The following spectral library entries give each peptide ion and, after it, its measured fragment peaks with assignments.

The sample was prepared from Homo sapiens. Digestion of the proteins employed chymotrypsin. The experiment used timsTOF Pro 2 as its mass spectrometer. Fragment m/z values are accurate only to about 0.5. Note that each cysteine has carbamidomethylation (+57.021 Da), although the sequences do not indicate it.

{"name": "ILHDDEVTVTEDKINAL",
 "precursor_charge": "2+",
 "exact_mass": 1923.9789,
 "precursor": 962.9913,
 "mz_array": [317.2,341.2,410.7,467.7,532.8,585.3,626.4,634.8,638.2,675.3,684.2,689.3,693.4,696.8,699.8,706.3,709.4,714.8,723.2,724.8,745.4,749.8,782.6,784.7,791.0,796.9,804.9,804.9,831.0,841.9,844.5,849.9,849.9,850.4,850.9,862.4,862.9,863.3,876.8,876.9,877.3,878.2,889.4,897.5,897.9,898.0,898.5,898.9,906.5,908.4,942.6,944.5,955.0,956.0,965.2,965.5,995.5,1003.8,1022.5,1071.1,1077.3,1103.6,1123.5,1302.4],
 "intensity_array": [242,343,308,289,289,390,285,265,367,250,312,269,277,382,320,402,258,289,277,254,312,308,328,293,340,304,679,394,254,262,332,308,258,991,999,582,324,269,488,320,468,468,246,246,777,484,351,254,258,437,320,262,488,258,355,250,301,273,453,429,285,250,332,402],
 "ann": ["y3","","","","","","","","","","","","","","","","","","b6","","","","","","","","","","","","","y15^2","","","","","","","","","","","","b16^2 or y16-H2O^2","","","","","y16^2","","","","","","","","","","b9","","","y10","b10",""]}
Assignment confidence: almost certain, 99%

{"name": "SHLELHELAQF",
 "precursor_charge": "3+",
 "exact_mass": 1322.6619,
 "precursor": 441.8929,
 "mz_array": [225.1,277.1,325.1,326.0,345.2,351.5,355.0,359.2,360.2,361.0,372.2,378.0,378.1,380.2,380.7,389.1,401.2,409.7,412.2,414.2,422.8,423.7,424.2,424.7,425.6,466.3,466.3,467.3,471.3,480.3,480.3,480.8,481.3,481.3,487.3,487.8,506.8,515.3,515.8,516.3,523.8,524.3,529.2,535.4,539.8,544.8,546.8,561.3,564.3,571.3,571.8,579.8,580.3,581.3,583.9,584.3,584.8,622.3,694.4,717.4,735.4,778.5,846.4,1031.5],
 "intensity_array": [119,111,76,74,363,71,76,281,62,78,79,65,63,146,86,72,62,198,72,80,90,999,555,192,141,172,71,103,138,424,81,665,401,74,71,67,92,86,533,130,67,150,77,63,86,78,85,72,92,76,71,88,368,106,67,87,105,193,79,391,232,67,163,79],
 "ann": ["b2","y2-NH3 or b7-H2O^3","","","","","","b6^2","","","","","","","","","","","","","","b7^2","","","","","","","b8-H2O^2","b8^2","","","","","","","b9-H2O^2","","b9^2","","","","","","","","","","","","","b10^2","b5","b5 13C","","","","","","b6","","","b7",""]}
Assignment confidence: almost certain, 99%

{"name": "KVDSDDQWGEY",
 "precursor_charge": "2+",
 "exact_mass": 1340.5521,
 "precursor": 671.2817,
 "mz_array": [227.1,293.1,311.2,350.2,368.2,373.2,491.7,495.7,502.3,507.8,510.3,516.3,516.8,517.3,522.8,545.3,554.2,555.2,563.8,567.0,573.0,573.3,573.6,578.6,580.8,581.3,597.8,610.3,610.7,611.0,633.7,642.3,645.3,655.3,660.3,661.3,662.3,662.8,665.0,666.0,679.7,720.3,747.3,760.4,770.3,788.4,789.4,858.9,892.4,892.9,902.4,903.4,954.4,956.4,957.4,958.4,974.4,975.4,1031.4,1031.5,1032.4,1160.5,1161.5,1162.5],
 "intensity_array": [71,341,136,101,121,119,62,60,83,77,58,243,248,129,63,179,427,159,92,81,84,71,105,57,248,87,81,174,110,67,85,57,58,69,148,78,88,156,78,90,79,66,142,69,62,999,127,62,78,57,277,91,102,75,100,72,906,436,542,59,199,264,492,140],
 "ann": ["","y2-H2O","y2","y3-H2O","y3","","","","","","","b9^2","","","","b5","y4","y4 13C","","","","","","","b10^2","","","","","","","b6-H2O","","","b6","b6 13C","parent-H2O^2","","","","","","","a7","b7-H2O","b7","b7 13C","","","","","","","b8-H2O","b8-NH3","b8-NH3 13C","b8","b8 13C","b9","","","b10","",""]}
Assignment confidence: almost certain, 99%

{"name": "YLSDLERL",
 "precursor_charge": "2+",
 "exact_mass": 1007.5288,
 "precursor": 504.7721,
 "mz_array": [249.2,277.2,316.2,333.6,340.8,342.3,347.2,354.2,364.2,375.7,386.2,413.7,414.3,414.8,417.3,418.3,423.6,446.2,465.6,469.2,492.3,495.8,496.8,497.7,524.8,530.4,531.4,550.8,552.3,570.4,578.3,614.9,619.3,620.3,624.4,645.4,646.4,679.1,714.4,715.4,715.4,732.4,733.4,734.4,742.4,749.4,750.4,762.4,782.5,827.5,845.5,846.5,847.5],
 "intensity_array": [97,35,30,13,13,13,13,13,13,17,10,12,11,15,45,23,12,10,16,17,10,49,15,11,17,141,36,10,11,13,12,16,82,43,23,164,25,10,30,11,22,999,432,92,17,10,13,13,20,35,202,90,14],
 "ann": ["a2","b2","","","","","","","","","","","","","y3","","","","","","","parent-H2O^2","","","","y4","y4 13C","","","","","","","","","y5","y5 13C","","y6-H2O","","","y6","y6 13C","","","","","","","y7-H2O","y7","y7 13C",""]}
Assignment confidence: almost certain, 99%